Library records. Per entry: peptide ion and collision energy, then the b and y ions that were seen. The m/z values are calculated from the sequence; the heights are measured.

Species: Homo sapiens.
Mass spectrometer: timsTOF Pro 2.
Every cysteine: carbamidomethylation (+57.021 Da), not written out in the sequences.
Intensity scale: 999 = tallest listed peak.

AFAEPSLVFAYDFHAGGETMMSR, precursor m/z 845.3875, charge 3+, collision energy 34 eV
290.150	844	b3
419.193	913	b4
516.245	672	b5
538.734	706	y10^2+
603.277	827	b6
612.268	913	y11^2+
625.280	465	y5
669.782	740	y12^2+
716.361	190	b7
751.314	379	y13^2+
786.832	879	y14^2+
815.430	844	b8
860.366	431	y15^2+
868.365	740	y8
909.901	999	y16^2+
939.402	913	y9
1009.959	500	y18^2+
1058.485	465	y19^2+
1158.525	740	y21^2+

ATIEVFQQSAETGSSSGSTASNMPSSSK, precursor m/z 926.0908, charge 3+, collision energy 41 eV
286.176	298	b3
415.219	634	b4
505.262	999	y5
514.287	336	b5
577.261	96	y12^2+
620.777	375	y13^2+
636.302	192	y6
661.356	471	b6
707.809	682	y15^2+
736.320	432	y16^2+
750.345	432	y7
837.377	480	y8
886.884	230	y19^2+
908.414	317	y9
917.473	106	b8
930.400	490	y20^2+
1004.505	106	b9
1009.462	317	y10
1096.494	144	y11
1131.993	643	y23^2+
1153.515	125	y12
1327.579	96	y14

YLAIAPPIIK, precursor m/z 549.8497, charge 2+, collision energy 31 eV
260.197	111	y2
277.155	484	b2
348.192	360	b3
461.276	223	b4
470.334	232	y4
567.386	999	y5
638.424	536	y6
751.508	219	y7
822.545	223	y8
935.629	287	y9

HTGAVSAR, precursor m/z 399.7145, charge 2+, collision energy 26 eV
239.114	321	b2
296.135	345	b3
333.188	170	y3
432.257	61	y4
466.241	127	b5
503.294	157	y5
553.273	67	b6
560.315	363	y6
661.363	999	y7

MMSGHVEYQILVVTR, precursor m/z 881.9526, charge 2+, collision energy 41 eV
276.167	367	y2
375.235	191	y3
474.303	691	y4
544.201	676	b5
587.388	470	y5
643.269	999	b6
700.472	353	y6
772.312	397	b7
828.530	573	y7
1063.434	382	b9
1219.704	162	y10
1388.670	441	b12

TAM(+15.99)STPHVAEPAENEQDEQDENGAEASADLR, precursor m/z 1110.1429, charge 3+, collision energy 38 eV
403.230	611	y3
474.267	358	y4
561.299	343	y5
632.336	388	y6
752.829	760	y14^2+
761.379	999	y7
791.346	358	b15^2+
841.387	164	b8
874.372	179	y16^2+
889.437	149	y9
977.410	745	b18^2+
1041.467	611	b10
1098.953	671	b20^2+
1163.474	671	b21^2+
1338.599	164	b13

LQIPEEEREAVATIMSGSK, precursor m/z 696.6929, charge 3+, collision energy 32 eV
242.150	370	b2
291.166	221	y3
355.234	227	b3
378.198	357	y4
452.287	169	b4
509.239	136	y5
547.282	331	y11^2+
598.301	195	b10^2+
723.371	71	y7
867.422	999	y16^2+
923.964	298	y17^2+
964.513	136	y10
987.994	415	y18^2+

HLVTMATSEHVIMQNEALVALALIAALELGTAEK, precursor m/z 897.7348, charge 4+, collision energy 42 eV
251.150	749	b2
276.155	562	y2
347.193	137	y3
350.219	549	b3
448.240	524	y4
505.262	312	y5
554.266	637	b10^2+
603.800	624	b11^2+
618.346	262	y6
653.344	387	b6
660.342	999	b12^2+
725.863	874	b13^2+
747.388	425	y7
789.892	687	b14^2+
846.913	375	b15^2+
860.472	524	y8
911.435	699	b16^2+
931.509	475	y9
946.953	137	b17^2+
1002.547	287	y10
1003.495	599	b18^2+
1053.030	462	b19^2+
1088.548	150	b20^2+
1115.631	337	y11
1180.609	337	b22^2+
1228.715	275	y12

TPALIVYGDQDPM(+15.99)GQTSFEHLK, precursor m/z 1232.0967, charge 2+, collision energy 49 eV
383.229	182	b4
397.256	757	y3
496.313	348	b5
526.298	166	y4
595.381	999	b6
758.445	651	b7
760.399	379	y6
861.446	772	y7
930.493	197	b9
1058.552	409	b10

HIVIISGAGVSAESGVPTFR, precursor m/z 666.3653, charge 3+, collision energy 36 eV
251.150	275	b2
322.187	608	y2
332.213	205	b6^2+
350.219	295	b3
360.724	371	b7^2+
396.242	410	b8^2+
423.235	211	y3
424.753	160	b9^2+
463.303	378	b4
474.287	391	b10^2+
517.803	179	b11^2+
520.288	640	y4
525.764	320	y10^2+
576.387	288	b5
619.356	154	y5
663.419	269	b6
676.378	384	y6
720.440	90	b7
763.410	864	y7
791.477	250	b8
848.499	999	b9
892.452	173	y8
947.567	77	b10
963.489	295	y9
1034.599	83	b11
1050.521	154	y10

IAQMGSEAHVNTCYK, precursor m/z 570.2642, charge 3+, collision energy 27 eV
313.187	386	b3
444.228	250	b4
461.216	454	y7^2+
470.207	272	y3
496.735	227	y8^2+
561.256	325	y9^2+
571.254	106	y4
604.772	500	y10^2+
633.283	454	y11^2+
685.297	280	y5
698.803	651	y12^2+
700.308	416	b13^2+
717.324	159	b7
762.832	916	y13^2+
781.840	318	b14^2+
784.366	76	y6
788.361	76	b8
798.351	999	y14^2+
921.425	174	y7
925.420	76	b9
992.462	583	y8
1396.598	76	y12